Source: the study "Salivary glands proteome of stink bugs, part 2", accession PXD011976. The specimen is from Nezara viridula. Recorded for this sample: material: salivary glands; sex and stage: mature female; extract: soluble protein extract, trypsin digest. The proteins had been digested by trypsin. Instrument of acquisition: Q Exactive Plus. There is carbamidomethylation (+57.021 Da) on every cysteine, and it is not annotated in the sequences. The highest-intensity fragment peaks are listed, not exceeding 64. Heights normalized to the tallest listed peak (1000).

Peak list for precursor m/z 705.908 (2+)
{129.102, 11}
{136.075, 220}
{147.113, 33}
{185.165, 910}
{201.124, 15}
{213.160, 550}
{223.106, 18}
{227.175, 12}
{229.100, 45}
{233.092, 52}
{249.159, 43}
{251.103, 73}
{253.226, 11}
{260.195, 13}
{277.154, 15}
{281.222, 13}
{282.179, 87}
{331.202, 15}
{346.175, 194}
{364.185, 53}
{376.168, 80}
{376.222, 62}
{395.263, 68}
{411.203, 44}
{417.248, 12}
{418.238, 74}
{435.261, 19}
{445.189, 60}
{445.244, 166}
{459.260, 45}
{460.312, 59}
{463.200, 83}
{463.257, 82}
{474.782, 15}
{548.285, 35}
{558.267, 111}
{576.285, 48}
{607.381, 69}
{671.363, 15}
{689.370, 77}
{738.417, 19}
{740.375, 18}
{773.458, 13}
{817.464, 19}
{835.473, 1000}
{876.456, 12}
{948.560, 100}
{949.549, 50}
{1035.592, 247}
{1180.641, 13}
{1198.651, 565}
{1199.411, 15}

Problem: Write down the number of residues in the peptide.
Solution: It has 12 residues.

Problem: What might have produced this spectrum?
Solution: {"VIYSLPMFSILK": 0.99}

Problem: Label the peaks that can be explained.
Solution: 835.473 (y7); 185.165 (a2); 1198.651 (y10); 213.160 (b2); 1035.592 (y9); 136.075 (immonium Y); 346.175 (int(IYS-H2O)); 445.244 (b4-H2O); 948.560 (y8); 463.200 (int(PMFS)); 463.257 (b4); 376.168 (int(PMF)); 689.370 (int(PMFSIL)); 418.238 (y7++); 251.103 (int(YS)); 607.381 (y5); 376.222 (b3); 460.312 (y4); 364.185 (int(IYS)); 233.092 (int(YS-H2O)); 576.285 (int(PMFSI)); 229.100 (int(PM)); 249.159 (int(IY-CO)); 147.113 (y1); 435.261 (a4); 738.417 (y6); 817.464 (y7-H2O); 223.106 (int(YS-CO)); 201.124 (int(SL)); 277.154 (int(IY)); 474.782 (y8++); 1180.641 (y10-H2O); 260.195 (y2); 227.175 (int(IL)); 129.102 (y1-H2O)